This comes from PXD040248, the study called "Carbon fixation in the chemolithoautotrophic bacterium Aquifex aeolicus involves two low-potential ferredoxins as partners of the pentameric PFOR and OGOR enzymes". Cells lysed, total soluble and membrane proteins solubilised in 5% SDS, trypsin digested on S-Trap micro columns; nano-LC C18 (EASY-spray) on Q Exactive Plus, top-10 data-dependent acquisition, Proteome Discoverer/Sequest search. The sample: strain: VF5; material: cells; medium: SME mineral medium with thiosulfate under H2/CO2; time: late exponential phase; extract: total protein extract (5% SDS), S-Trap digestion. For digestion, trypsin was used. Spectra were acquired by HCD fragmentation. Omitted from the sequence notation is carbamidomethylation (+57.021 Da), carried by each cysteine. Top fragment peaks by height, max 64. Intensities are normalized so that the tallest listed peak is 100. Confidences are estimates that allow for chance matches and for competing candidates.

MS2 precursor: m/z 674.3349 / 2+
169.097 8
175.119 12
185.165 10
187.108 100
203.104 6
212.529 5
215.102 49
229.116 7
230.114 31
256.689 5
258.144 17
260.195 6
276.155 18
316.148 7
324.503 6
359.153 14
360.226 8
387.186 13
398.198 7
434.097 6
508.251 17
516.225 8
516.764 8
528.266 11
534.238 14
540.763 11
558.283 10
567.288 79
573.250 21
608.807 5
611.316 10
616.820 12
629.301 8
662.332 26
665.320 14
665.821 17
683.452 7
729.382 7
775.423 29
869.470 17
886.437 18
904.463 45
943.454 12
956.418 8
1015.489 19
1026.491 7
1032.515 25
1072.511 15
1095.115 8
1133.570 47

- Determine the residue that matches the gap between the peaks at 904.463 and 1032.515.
  That is a gap of 128.052, so it matches glutamine (Q) (residue mass 128.059).

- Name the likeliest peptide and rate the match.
  DVTQELKEEEK - almost certain, 99%

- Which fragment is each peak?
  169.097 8 unassigned
175.119 12 unassigned
185.165 10 unassigned
187.108 100 a2+
203.104 6 unassigned
212.529 5 unassigned
215.102 49 b2+
229.116 7 unassigned
230.114 31 TQ internal
256.689 5 unassigned
258.144 17 y2-H2O+
260.195 6 unassigned
276.155 18 y2+
316.148 7 b3+
324.503 6 unassigned
359.153 14 TQE internal
360.226 8 unassigned
387.186 13 y3-H2O+
398.198 7 unassigned
434.097 6 unassigned
508.251 17 y8-NH3++
516.225 8 y4-H2O+
516.764 8 y8++
528.266 11 unassigned
534.238 14 y4+
540.763 11 unassigned
558.283 10 y9-H2O++
567.288 79 y9++
573.250 21 b5+
608.807 5 unassigned
611.316 10 unassigned
616.820 12 y10++
629.301 8 unassigned
662.332 26 y5+
665.320 14 parent-H2O++
665.821 17 parent-NH3++
683.452 7 unassigned
729.382 7 unassigned
775.423 29 y6+
869.470 17 unassigned
886.437 18 y7-H2O+
904.463 45 y7+
943.454 12 unassigned
956.418 8 unassigned
1015.489 19 y8-NH3+
1026.491 7 unassigned
1032.515 25 y8+
1072.511 15 b9+
1095.115 8 unassigned
1133.570 47 y9+